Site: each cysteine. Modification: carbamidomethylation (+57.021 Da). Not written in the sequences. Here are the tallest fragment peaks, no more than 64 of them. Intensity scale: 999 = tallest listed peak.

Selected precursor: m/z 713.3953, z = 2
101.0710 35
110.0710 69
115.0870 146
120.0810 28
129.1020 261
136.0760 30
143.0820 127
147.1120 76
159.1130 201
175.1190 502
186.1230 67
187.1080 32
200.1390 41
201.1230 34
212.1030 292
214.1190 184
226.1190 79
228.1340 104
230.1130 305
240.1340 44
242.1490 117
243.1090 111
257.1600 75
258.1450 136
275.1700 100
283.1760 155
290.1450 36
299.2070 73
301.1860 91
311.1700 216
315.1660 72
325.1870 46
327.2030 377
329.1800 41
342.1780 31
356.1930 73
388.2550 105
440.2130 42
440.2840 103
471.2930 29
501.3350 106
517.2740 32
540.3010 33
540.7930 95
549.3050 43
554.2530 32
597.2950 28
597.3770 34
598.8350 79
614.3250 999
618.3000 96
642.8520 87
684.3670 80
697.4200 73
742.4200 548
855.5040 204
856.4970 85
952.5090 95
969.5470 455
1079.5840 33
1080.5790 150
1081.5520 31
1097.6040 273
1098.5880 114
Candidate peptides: {"AASVQNIKPQVDR": "near certain"}
Mods: none
Molecular formula: C60H104N20O20
Mass error: +1.7 ppm
Intensity explained: 69%
From protein: Adenosylhomocysteinase (cys-18, V5INR2)
Position in protein: 318-330
Precursor neutral mass: 1424.776 Da
Labelled peaks:
  175.1190 y1
  290.1450 y2
  517.2740 y4
  614.3250 y5
  742.4200 y6
  855.5040 y7
  969.5470 y8
  1097.6040 y9
  549.3050 y9++
  598.8350 y10++
  143.0820 b2
  230.1130 b3
  329.1800 b4
  684.3670 b7
  597.2950 y5-NH3
  1080.5790 y9-NH3
  540.3010 y9-H2O++
  540.7930 y9-NH3++
  212.1030 b3-H2O
  311.1700 b4-H2O
  440.2130 b5-NH3
  554.2530 b6-NH3
  115.0870 a2
  301.1860 a4
  159.1130 int. SV-CO
  187.1080 int. SV
  200.1390 int. VQ-CO
  226.1190 int. PQ
  228.1340 int. VQ
  240.1340 int. ASV-H2O
  243.1090 int. QN
  258.1450 int. ASV
  315.1660 int. SVQ
  325.1870 int. PQV
  342.1780 int. VQN
  356.1930 int. QNI
  101.0710 immonium Q

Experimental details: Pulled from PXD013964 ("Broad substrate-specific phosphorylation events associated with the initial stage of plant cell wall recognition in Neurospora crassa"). Derived from Neurospora crassa. Sample details: strain: FGSC 2489; genotype: wild type; medium: Vogel's salts, pre-grown on 2% sucrose; treatment: glucomannodextrins; dose: 2 mM; time: 2 minute. Digest: trypsin. Which instrument? Q Exactive.